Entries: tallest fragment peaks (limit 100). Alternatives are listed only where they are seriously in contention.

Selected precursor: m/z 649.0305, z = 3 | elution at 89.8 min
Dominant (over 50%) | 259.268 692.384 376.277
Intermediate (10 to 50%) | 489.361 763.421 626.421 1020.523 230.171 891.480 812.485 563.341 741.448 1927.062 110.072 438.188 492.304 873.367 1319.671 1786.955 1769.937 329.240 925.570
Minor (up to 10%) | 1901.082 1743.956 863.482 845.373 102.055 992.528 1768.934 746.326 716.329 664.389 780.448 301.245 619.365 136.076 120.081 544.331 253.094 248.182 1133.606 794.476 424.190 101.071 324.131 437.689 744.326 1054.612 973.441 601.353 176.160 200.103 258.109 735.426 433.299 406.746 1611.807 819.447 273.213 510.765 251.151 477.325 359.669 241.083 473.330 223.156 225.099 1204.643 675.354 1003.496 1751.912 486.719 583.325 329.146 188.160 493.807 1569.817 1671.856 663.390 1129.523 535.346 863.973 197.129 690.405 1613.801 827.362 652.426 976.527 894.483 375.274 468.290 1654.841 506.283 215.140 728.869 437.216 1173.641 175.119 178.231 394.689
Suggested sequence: [TMT6plex]-VYAEAQEIADHLK[TMT6plex]
Assignment confidence: 99%
Mods: a TMT 6/10/11-plex tag on the N-terminus and a TMT 6/10/11-plex tag on K13 | Error: -1.3 ppm | Protein match: Cell division protein SepF (sepF, O31728) | Order not fixed by the main ion series: none
Marked peaks: {"101.071": "Imm-Q", "102.055": "Imm-E", "110.072": "Imm-H", "136.076": "Imm-Y", "200.103": "int AQ", "223.156": "int HL-CO", "225.099": "int DH-CO", "230.171": "tag ion", "251.151": "int HL", "253.094": "int DH", "258.109": "int QE", "301.245": "a1", "324.131": "int ADH", "329.146": "int EAQ", "329.240": "b1", "376.277": "y1", "406.746": "y5(2+)", "437.216": "int IADH", "489.361": "y2", "492.304": "b2", "535.346": "a3", "563.341": "b3", "583.325": "y8-NH3(2+)", "626.421": "y3", "664.389": "a4", "692.384": "b4", "728.869": "b11(2+)", "735.426": "a5", "741.448": "y4", "763.421": "b5", "794.476": "y5-H2O", "812.485": "y5", "863.482": "a6", "891.480": "b6", "925.570": "y6", "992.528": "a7", "1003.496": "b7-NH3", "1020.523": "b7", "1054.612": "y7", "1133.606": "b8", "1204.643": "b9", "1319.671": "b10", "1569.817": "b12"}

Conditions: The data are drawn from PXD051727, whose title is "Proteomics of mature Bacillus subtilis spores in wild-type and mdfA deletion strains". Sample source (organism): Bacillus subtilis PY79. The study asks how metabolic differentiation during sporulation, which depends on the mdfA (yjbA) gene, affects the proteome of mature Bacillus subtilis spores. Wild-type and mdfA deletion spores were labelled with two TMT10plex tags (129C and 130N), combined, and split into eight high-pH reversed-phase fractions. Sample conditions: strain: PY79; material: mature spores; extract: high pH reversed-phase peptide fraction; fraction: 3. Peptides were produced with trypsin as the protease. Mass spectrometer: Orbitrap Fusion.